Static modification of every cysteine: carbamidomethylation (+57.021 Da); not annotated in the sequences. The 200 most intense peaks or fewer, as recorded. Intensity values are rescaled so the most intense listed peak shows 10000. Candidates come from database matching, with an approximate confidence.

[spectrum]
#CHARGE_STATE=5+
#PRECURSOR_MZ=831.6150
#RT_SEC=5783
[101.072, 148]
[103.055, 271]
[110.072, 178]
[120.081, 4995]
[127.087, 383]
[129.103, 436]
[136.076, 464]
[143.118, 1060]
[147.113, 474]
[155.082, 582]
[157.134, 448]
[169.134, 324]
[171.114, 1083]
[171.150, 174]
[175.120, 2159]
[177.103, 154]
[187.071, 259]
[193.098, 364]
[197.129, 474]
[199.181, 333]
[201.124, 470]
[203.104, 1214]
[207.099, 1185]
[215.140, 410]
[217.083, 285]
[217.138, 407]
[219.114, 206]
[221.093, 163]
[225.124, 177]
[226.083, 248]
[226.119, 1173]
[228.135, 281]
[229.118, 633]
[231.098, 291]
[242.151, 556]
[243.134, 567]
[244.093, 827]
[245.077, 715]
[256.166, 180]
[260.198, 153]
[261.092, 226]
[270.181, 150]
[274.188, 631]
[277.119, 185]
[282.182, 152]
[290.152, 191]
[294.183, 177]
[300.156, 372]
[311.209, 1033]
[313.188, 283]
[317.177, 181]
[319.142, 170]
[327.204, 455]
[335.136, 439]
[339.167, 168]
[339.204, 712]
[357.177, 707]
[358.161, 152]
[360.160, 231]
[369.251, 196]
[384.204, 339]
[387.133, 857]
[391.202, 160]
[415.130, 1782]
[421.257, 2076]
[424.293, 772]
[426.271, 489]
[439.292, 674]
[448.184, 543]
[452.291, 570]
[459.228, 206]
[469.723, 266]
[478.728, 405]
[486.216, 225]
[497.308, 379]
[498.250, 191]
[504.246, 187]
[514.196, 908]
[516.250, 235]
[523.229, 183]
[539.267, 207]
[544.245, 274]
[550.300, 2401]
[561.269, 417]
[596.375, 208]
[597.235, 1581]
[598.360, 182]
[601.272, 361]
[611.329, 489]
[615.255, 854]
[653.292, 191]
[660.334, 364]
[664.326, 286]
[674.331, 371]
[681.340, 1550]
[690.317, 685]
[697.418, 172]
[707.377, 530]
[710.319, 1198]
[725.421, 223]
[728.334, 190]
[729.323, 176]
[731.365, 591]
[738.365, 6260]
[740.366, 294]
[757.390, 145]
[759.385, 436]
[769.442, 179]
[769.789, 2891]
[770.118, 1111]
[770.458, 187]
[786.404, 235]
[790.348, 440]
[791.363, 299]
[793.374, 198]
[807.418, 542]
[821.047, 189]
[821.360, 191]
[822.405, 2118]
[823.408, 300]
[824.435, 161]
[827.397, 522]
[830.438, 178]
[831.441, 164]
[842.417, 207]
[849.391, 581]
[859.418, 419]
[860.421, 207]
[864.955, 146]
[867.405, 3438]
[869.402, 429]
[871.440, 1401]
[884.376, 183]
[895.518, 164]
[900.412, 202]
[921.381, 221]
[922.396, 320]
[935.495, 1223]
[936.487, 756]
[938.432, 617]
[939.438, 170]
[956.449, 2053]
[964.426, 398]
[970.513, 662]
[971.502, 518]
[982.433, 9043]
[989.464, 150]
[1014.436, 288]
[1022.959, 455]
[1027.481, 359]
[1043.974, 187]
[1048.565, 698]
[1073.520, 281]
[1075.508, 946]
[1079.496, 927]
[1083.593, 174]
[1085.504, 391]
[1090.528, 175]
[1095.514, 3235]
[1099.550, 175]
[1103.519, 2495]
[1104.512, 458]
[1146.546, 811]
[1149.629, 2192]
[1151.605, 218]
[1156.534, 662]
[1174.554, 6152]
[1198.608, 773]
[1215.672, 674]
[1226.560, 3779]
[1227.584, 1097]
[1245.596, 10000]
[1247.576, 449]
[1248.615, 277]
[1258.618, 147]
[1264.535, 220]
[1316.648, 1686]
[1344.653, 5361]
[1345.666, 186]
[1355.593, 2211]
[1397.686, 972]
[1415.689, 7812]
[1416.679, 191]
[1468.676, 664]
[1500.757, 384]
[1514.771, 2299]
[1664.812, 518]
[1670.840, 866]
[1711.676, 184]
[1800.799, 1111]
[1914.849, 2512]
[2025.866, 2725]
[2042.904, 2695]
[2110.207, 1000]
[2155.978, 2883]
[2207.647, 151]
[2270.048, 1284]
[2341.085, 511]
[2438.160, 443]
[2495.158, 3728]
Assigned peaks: 110.072 [H immonium], 120.081 [F immonium], 143.118 [internal AV-CO], 171.114 [internal AV], 175.120 [y1], 187.071 [internal EG], 201.124 [internal ID-CO], 203.104 [internal TE-CO], 215.140 [internal LE-CO], 217.083 [internal DT], 219.114 [internal FA], 225.124 [internal LE-H2O], 226.083 [internal NE-H2O], 228.135 [internal NI], 229.118 [internal ID], 231.098 [internal TE], 242.151 [internal AAV], 243.134 [internal LE], 244.093 [internal NE], 245.077 [internal DE], 256.166 [internal VVG], 261.092 [internal EM], 270.181 [internal VAV], 274.188 [y2], 277.119 [internal EF], 290.152 [internal FAA], 300.156 [internal GLE], 313.188 [internal AAVA], 319.142 [internal GFN], 327.204 [internal AVVG], 339.167 [internal NEL-H2O], 357.177 [internal NEL], 358.161 [internal LDE], 360.160 [internal MLD], 369.251 [internal VAVV], 384.204 [b3], 421.257 [y3], 448.184 [internal GFNE], 469.723 [b8-H2O^2+], 478.728 [b8^2+], 498.250 [b4], 504.246 [internal FNEL], 550.300 [y4], 611.329 [b5], 664.326 [y5-NH3], 681.340 [y5], 738.365 [y6], 790.348 [y13-H2O^2+], 807.418 [b15^2+], 827.397 [b7], 849.391 [y7-H2O], 867.405 [y7], 938.432 [b8-H2O], 939.438 [b8-H2O 13C], 956.449 [b8], 964.426 [y8-H2O], 970.513 [b19^2+], 982.433 [y8], 1085.504 [b9-H2O], 1095.514 [y9], 1103.519 [b9], 1156.534 [b10-H2O], 1174.554 [b10], 1226.560 [y10], 1227.584 [b11-H2O], 1245.596 [b11], 1344.653 [b12], 1345.666 [b12 13C], 1355.593 [y11], 1397.686 [b13-H2O], 1415.689 [b13], 1468.676 [y12], 1514.771 [b14], 1670.840 [b16]
Putative peptide: VFHNIDTEFAAVAVVGVGLEGIGFNELEMLDEGMEFVR [good, 90%]
Modified residues: none
Chemical formula: C187H285N45O58S2
Calculated monoisotopic mass: 4153.0177 Da
Mass error: +5.0 ppm
Bond coverage: 26 of 37
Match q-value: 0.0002
Source protein: Cytosol aminopeptidase (S-Lap7, Q500X4)
Taxon: Drosophila melanogaster
Measured neutral mass: 4153.039 Da

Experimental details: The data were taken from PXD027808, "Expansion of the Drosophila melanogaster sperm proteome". Source species: Drosophila melanogaster. The sample: strain: w1118; material: sperm from seminal vesicles; time: 7 days old; medium: cornmeal medium. Enzyme used for proteolysis: trypsin. The mass spectrometer used for acquisition was Q Exactive.